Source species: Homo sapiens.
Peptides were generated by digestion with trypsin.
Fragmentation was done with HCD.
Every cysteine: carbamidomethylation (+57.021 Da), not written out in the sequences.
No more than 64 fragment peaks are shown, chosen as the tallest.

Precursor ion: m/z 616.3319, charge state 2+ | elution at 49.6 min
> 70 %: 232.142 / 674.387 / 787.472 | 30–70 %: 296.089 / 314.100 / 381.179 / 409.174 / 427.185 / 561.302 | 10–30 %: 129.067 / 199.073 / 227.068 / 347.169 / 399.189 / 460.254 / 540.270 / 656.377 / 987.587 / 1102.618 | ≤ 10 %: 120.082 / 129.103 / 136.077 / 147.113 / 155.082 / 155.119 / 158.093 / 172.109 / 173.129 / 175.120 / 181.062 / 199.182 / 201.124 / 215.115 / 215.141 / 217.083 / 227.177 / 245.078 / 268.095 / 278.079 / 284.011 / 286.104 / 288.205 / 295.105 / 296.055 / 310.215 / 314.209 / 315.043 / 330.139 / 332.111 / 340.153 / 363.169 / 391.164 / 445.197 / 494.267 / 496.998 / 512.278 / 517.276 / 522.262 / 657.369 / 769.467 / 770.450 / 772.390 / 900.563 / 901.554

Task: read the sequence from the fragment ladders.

Precursor record: m/z 616.3319 | charge 2+ | neutral mass 1230.649 Da.

The y ladder begins at 19.018 (water plus a proton) and is read from the C-terminus:
y1 175.120: +156.102 = R
y2 232.142: +57.022 = G
y3 347.169: +115.027 = D
y4 460.254: +113.085 = L/I
y5 561.302: +101.048 = T
y6 674.387: +113.085 = L/I
y7 787.472: +113.085 = L/I
y8 900.563: +113.091 = L/I
y9 987.587: +87.024 = S
y10 1102.618: +115.031 = D
MH+ minus the last y ion: 129.04 = tentatively E

Take a proton (1.007) as the start and read the b series from the N-terminus:
b2 245.078: +244.071 = possibly D + E, or M(+15.99) + P (order not shown)
b3 332.111: +87.033 = S
b4 445.197: +113.086 = L/I

Combined: [129.04]DSLLLTLDGR. These steps give only the mass of each gap. L is written for L/I.

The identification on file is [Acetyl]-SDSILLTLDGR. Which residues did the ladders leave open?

129.04 Da is [Acetyl]-S, whose residues add up to 129.043.
Total: 1230.646 Da calculated, 1230.649 Da from the precursor.

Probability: 99%
Ion assignments:
| m/z | ion |
|---|---|
| 232.142 | y2 |
| 787.472 | y7 |
| 674.387 | y6 |
| 561.302 | y5 |
| 314.100 | b3-H2O |
| 427.185 | b4-H2O |
| 227.068 | b2-H2O |
| 987.587 | y9 |
| 460.254 | y4 |
| 347.169 | y3 |
| 540.270 | b5-H2O |
| 656.377 | y6-H2O |
| 1102.618 | y10 |
| 175.120 | y1 |
| 173.129 | int. SI-CO |
| 769.467 | y7-H2O |
| 215.115 | y2-NH3 |
| 900.563 | y8 |
| 158.093 | y1-NH3 |
| 332.111 | b3 |
| 445.197 | b4 |
| 201.124 | int. SI |
| 245.078 | b2 |
| 227.177 | int. IL |
| 770.450 | y7-NH3 |
| 215.141 | int. LT |
| 199.182 | int. IL-CO |
| 217.083 | a2 |
| 330.139 | y3-NH3 |
| 314.209 | int. SIL |